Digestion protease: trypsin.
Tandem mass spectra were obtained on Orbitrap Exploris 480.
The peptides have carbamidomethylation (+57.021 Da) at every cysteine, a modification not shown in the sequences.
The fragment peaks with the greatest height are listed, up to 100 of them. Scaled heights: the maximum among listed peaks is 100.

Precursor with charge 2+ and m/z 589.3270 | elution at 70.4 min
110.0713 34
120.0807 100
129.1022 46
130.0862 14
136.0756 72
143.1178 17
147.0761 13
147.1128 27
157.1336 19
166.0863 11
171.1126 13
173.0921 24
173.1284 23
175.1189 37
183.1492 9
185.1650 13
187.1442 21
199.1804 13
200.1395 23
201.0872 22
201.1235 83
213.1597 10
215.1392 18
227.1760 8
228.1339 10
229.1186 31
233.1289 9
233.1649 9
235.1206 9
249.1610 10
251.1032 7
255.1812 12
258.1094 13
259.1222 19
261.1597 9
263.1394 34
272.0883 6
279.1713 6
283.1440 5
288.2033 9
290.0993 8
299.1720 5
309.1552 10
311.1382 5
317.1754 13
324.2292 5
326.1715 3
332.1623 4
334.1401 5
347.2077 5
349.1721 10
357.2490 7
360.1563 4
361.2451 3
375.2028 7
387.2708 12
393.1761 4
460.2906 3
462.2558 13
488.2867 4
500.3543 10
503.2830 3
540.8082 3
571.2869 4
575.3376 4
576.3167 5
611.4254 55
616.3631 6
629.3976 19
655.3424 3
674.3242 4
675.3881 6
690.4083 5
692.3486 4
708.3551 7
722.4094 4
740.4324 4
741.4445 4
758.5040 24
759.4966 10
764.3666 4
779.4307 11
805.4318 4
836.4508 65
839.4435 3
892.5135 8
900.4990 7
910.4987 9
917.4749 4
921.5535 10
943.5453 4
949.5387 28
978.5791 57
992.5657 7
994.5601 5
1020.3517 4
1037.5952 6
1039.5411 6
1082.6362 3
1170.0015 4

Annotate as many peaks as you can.
147.11: y1 +K | 349.17: y3 +SD | 462.26: y4 +L | 575.34: y5 +I | 722.41: y6 +F | 779.43: y7 +G | 836.45: y8 +G | 949.54: y9 +I | 229.12: b2 +DI | 129.10: y1-H2O | 130.09: y1-NH3 | 279.17: y5-H2O(2+) | 201.12: a2 | 228.13: IGG internal | 375.20: IGGF internal | 120.08: immonium F

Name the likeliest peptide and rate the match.
DIIGGFILSDK
Confidence in the match: 99%

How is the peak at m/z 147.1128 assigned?
The ion y1 gives the peak at m/z 147.1128; it corresponds to the last residue (K), charge 1+.

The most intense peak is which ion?
For m/z 120.0807, the assignment is immonium F: the immonium ion of phenylalanine.